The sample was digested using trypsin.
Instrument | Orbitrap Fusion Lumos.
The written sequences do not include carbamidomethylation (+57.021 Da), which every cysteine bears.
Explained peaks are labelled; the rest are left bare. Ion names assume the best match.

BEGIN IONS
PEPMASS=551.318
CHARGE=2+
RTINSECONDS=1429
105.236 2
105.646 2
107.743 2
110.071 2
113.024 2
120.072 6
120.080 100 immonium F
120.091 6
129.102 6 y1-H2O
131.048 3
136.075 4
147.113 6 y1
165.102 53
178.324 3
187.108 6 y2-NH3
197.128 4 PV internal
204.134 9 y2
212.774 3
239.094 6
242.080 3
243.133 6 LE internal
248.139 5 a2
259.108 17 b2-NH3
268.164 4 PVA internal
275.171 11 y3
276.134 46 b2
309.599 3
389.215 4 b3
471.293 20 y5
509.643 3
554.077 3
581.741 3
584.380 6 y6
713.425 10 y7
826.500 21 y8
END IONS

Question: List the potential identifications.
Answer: FQLELPVAGK
Conf.: 0.99

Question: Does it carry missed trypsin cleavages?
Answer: It has none.

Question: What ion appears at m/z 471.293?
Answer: That's y5 at m/z 471.293, in other words the last 5 residues (PVAGK), charge 1+.